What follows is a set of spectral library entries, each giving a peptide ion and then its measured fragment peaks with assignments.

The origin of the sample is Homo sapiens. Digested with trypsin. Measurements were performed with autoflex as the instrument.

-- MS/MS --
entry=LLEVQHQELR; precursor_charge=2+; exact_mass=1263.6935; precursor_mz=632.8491
MZ;RelativeIntensity;annotation
227.17;18;b2
288.19;10;
338.20;15;b3-H2O
341.63;11;
341.68;10;y5²⁺
357.21;9;
365.23;9;
427.29;9;
429.21;9;
446.20;12;
455.25;34;y7²⁺
488.24;10;
519.77;17;y8²⁺
544.27;17;
545.30;30;y4
549.77;10;
567.79;12;y9-NH3²⁺
576.30;14;
576.32;23;y9²⁺
576.81;22;
582.30;10;
607.32;10;
623.84;14;p-H2O²⁺
625.34;13;
640.38;9;
682.36;86;y5
684.35;12;
692.41;19;
723.38;15;
735.38;10;
755.41;9;
810.42;100;y6
909.48;22;
909.49;10;y7
919.46;9;
925.52;14;
997.48;19;
1020.51;16;y8-H2O
1038.53;24;y8
1152.62;15;
Est. probability: 99%

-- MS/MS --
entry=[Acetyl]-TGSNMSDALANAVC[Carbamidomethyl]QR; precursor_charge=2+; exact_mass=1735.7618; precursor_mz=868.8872
MZ;RelativeIntensity;annotation
259.09;8;
384.15;27;b4-H2O
402.16;10;b4
403.17;14;
463.20;54;y3
496.29;8;
533.20;50;b5
562.28;26;y4
592.19;8;
603.20;10;b6-NH3
633.32;23;y5
646.22;8;
663.24;14;
710.29;11;
717.25;24;b7-H2O
719.25;11;
735.26;14;b7
747.35;60;y6
748.44;9;
772.28;8;
788.28;25;b8-H2O
801.35;12;
806.29;38;b8
807.29;15;
807.31;8;
818.39;100;y7
819.41;12;
851.37;8;
870.96;26;
914.43;8;
919.38;9;b9
931.47;37;y8
1002.51;24;y9
1002.53;20;
1003.50;10;
1037.43;8;
1117.54;10;y10
1118.55;42;
1175.51;17;b12
1204.57;17;y11
Est. probability: 99%